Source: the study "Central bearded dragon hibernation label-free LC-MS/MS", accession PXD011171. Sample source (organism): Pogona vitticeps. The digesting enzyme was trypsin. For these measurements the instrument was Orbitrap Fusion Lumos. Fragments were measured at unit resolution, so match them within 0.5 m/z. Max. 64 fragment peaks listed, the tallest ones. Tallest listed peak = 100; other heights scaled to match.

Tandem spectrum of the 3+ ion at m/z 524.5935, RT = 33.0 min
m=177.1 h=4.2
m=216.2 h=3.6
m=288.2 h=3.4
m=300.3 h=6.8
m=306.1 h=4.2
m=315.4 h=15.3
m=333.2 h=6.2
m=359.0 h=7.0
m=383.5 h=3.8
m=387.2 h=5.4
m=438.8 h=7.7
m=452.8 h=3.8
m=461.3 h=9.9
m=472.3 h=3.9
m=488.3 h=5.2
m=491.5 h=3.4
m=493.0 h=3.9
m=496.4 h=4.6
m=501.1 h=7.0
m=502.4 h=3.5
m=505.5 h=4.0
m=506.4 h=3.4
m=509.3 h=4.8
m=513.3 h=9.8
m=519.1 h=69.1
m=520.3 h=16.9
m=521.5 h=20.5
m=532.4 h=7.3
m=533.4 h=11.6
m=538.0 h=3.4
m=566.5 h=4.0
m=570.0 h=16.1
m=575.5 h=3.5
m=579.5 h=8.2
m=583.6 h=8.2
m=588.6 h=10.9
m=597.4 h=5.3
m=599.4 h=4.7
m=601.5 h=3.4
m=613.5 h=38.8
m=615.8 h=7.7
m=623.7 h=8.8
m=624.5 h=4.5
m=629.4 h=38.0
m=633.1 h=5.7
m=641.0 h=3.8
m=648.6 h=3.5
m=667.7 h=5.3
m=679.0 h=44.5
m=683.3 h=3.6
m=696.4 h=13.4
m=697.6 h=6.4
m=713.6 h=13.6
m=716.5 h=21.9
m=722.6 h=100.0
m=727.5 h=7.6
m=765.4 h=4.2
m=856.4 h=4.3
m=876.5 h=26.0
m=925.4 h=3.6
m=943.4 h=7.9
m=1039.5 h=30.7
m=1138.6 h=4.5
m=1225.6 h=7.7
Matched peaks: 333.2 is y3 +ASR; 461.3 is y4 +K; 532.4 is y5 +A; 629.4 is y6 +P; 315.4 is y6++; 716.5 is y7 +S; 359.0 is y7++; 876.5 is y8 +C[+57.0215]; 438.8 is y8++; 1039.5 is y9 +Y; 1138.6 is y10 +V; 570.0 is y10++; 1225.6 is y11 +S; 613.5 is y11++; 679.0 is y12++ +M; 722.6 is y13++ +S; 216.2 is b2 +KS; 533.4 is b5 +MSV; 696.4 is b6 +Y; 856.4 is b7 +C[+57.0215]; 943.4 is b8 +S; 472.3 is b8++; 713.6 is y13-H2O++; 925.4 is b8-H2O; 697.6 is b6 iso1
First choice: KSMSVYC[+57.0215]SPAKASR - 99%
Modified residues: carbamidomethylation on C7; Calculated mass: 1570.7596 Da; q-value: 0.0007; Organism: Pogona vitticeps; Observed mass: 1570.759 Da; Order taken from the database: A12-R14